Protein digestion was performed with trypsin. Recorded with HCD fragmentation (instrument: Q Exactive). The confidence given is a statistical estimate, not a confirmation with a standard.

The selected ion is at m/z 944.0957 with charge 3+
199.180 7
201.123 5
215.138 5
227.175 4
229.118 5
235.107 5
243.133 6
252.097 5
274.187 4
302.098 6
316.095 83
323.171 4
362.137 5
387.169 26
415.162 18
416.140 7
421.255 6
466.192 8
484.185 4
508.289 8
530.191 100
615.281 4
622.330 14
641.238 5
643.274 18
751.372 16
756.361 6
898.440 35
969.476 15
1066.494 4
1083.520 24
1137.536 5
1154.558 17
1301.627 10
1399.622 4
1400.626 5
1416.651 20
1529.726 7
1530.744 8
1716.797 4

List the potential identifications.
QGMVDILENDGEIDFANAFENSFVR
Estimated confidence: 0.90
Competing matches: -

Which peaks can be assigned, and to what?
ion	m/z
y2	274.187
y3	421.255
y4	508.289
y5	622.330
y6	751.372
y7	898.440
y8	969.476
y9	1083.520
y10	1154.558
y11	1301.627
y12	1416.651
y13	1529.726
y9-17	1066.494
y10-17	1137.536
y12-17	1399.622
y13-18^2	756.361
int(DGE)	302.098
int(ENDG)	416.140
y12-17 iso1	1400.626

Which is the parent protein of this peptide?
4-hydroxy-3-methylbut-2-enyl diphosphate reductase (ispH, A3DDC0, Acetivibrio thermocellus), residues 282 to 306.

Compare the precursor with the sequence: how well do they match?
Taking 944.1045 as the calculated m/z, the error equals -9.3 ppm.

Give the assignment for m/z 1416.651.
The peak at m/z 1416.651 is y12: the last 12 residues (DFANAFENSFVR), charge 1+.

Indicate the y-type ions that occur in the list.
y2, y3, y4, y5, y6, y7, y8, y9, y10, y11, y12 and y13.